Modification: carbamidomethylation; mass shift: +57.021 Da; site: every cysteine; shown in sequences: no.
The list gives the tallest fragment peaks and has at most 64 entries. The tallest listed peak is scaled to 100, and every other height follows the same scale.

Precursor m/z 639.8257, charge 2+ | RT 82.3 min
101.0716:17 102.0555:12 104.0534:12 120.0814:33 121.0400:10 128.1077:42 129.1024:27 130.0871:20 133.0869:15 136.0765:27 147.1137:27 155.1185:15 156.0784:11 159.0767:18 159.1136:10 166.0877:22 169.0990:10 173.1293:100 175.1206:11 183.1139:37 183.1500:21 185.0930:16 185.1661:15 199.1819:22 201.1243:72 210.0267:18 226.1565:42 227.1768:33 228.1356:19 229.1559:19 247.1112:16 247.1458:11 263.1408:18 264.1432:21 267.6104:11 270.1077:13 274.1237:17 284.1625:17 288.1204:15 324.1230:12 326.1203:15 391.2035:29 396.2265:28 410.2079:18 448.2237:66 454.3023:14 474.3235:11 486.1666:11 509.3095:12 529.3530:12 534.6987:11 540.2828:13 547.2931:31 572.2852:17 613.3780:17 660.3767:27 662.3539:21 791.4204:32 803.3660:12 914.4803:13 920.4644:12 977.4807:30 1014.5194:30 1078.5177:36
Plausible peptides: {"VTTGEMIVGPM(+15.99)K": "80%", "VTTGEMLVGPM(+15.99)K": "20%"}
The I/L forms fit the peaks equally well.
Precursor neutral mass: 1277.637 Da
Peaks accounted for for the leading candidate: 147.11: y1, 391.20: y3, 448.22: y4, 547.29: y5, 660.38: y6, 791.42: y7, 920.46: y8, 977.48: y9, 201.12: b2, 129.10: y1-H2O, 130.09: y1-NH3, 183.11: b2-H2O, 284.16: b3-H2O, 173.13: a2, 270.11: internal TGE-H2O, 288.12: internal TGE, 102.06: imm(E), 104.05: imm(M)

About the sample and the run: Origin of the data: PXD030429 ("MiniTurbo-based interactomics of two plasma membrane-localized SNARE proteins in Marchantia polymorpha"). The specimen is from Marchantia polymorpha. Peptides were generated by digestion with trypsin. Acquired on Q Exactive with HCD.